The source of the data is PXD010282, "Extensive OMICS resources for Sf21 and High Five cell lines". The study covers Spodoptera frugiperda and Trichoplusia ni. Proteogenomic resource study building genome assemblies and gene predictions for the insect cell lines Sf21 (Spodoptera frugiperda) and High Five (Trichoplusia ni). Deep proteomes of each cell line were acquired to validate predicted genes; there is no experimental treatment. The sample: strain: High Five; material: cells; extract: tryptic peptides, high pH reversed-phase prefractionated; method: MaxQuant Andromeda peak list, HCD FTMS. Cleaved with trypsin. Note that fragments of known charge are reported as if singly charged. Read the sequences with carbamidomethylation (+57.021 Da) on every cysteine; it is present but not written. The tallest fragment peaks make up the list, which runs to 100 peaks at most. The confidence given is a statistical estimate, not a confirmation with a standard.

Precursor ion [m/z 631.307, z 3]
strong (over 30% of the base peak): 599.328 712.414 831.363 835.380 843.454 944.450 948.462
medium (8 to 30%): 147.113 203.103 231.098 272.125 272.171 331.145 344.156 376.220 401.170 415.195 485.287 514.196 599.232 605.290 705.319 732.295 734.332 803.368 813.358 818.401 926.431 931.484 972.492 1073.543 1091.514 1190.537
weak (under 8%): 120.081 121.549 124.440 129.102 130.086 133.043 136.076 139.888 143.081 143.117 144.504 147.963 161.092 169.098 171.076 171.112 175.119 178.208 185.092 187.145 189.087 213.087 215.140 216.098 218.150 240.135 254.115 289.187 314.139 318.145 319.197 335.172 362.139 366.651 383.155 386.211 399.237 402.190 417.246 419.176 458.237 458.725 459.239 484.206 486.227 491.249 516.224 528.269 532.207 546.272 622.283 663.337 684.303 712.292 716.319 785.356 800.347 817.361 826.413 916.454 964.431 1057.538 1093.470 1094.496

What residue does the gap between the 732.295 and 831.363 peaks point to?
Gap: 99.068 | Match: valine (V) | Residue mass: 99.068

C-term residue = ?
It is lysine (K).

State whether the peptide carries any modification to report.
No, none to report.

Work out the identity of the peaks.
147.113 y1 +K | 218.150 y2 +A | 319.197 y3 +T | 376.220 y4 +G | 491.249 y5 +D | 605.290 y6 +N | 734.332 y7 +E | 835.380 y8 +T | 948.462 y9 +I | 516.224 b5 | 732.295 b7 +TD | 366.651 b7^2 | 831.363 b8 +V | 944.450 b9 +I | 1057.538 b10 +I | 129.102 y1-H2O | 130.086 y1-NH3 | 716.319 y7-H2O | 813.358 b8-H2O | 926.431 b9-H2O | 803.368 a8 | 916.454 a9 | 187.145 internal IT-CO | 203.103 internal TE-CO | 213.087 internal TE-H2O | 215.140 internal IT | 231.098 internal TE | 120.081 F immonium

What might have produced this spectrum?
- FGSSHTDVIITENDGTAK: almost certain, 99%

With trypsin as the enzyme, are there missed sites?
The peptide contains none.

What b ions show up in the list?
b5, b7, b8, b9 and b10.